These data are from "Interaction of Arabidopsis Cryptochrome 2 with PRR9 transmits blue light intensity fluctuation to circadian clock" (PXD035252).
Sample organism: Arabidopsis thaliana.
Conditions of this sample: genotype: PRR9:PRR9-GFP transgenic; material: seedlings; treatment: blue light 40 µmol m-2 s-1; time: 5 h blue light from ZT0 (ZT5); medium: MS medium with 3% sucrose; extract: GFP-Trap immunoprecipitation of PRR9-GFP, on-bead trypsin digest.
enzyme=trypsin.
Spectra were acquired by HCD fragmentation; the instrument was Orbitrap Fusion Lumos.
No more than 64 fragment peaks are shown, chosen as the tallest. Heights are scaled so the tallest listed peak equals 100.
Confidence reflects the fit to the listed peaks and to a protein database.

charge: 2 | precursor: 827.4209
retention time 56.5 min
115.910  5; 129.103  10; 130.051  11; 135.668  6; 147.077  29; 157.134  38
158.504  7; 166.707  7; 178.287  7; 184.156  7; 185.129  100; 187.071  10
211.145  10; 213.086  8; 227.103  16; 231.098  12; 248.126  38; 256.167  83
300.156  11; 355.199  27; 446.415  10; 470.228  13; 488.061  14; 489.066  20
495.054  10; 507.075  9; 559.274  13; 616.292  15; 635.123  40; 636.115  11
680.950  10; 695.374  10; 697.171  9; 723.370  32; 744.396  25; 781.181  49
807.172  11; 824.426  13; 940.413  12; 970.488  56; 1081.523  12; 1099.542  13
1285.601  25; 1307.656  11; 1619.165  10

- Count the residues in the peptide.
  It has 16 residues.

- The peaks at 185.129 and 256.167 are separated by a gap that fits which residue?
  The residue matching the gap of 71.038 is alanine (A), residue mass 71.037.

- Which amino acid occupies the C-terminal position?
  The residue is glutamine (Q).

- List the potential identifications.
  ALALGEEPEKGPDVTQ
How sure: 99%
Runners-up: none close

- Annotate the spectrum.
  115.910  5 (unknown); 129.103  10 (unknown); 130.051  11 (y1-NH3); 135.668  6 (unknown); 147.077  29 (y1); 157.134  38 (a2)
158.504  7 (unknown); 166.707  7 (unknown); 178.287  7 (unknown); 184.156  7 (unknown); 185.129  100 (b2); 187.071  10 (int(GE))
211.145  10 (unknown); 213.086  8 (int(PD)); 227.103  16 (int(EP)); 231.098  12 (y2-NH3); 248.126  38 (y2); 256.167  83 (b3)
300.156  11 (int(LGE)); 355.199  27 (int(PEK)); 446.415  10 (unknown); 470.228  13 (unknown); 488.061  14 (unknown); 489.066  20 (unknown)
495.054  10 (unknown); 507.075  9 (unknown); 559.274  13 (y5); 616.292  15 (y6); 635.123  40 (unknown); 636.115  11 (unknown)
680.950  10 (unknown); 695.374  10 (unknown); 697.171  9 (unknown); 723.370  32 (unknown); 744.396  25 (y7); 781.181  49 (unknown)
807.172  11 (unknown); 824.426  13 (unknown); 940.413  12 (unknown); 970.488  56 (y9); 1081.523  12 (y10-H2O); 1099.542  13 (y10)
1285.601  25 (y12); 1307.656  11 (b13); 1619.165  10 (unknown)

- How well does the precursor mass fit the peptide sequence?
  Against the calculated m/z of 827.4201, the error is +0.9 ppm.

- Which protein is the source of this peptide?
  Plant UBX domain-containing protein 10 (PUX10, Q9M0N1), residues 390 to 405 (other genes whose proteins hold it: 3).

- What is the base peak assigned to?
  The ion at m/z 185.129 is b2, corresponding to the first 2 residues (AL), charge 1+.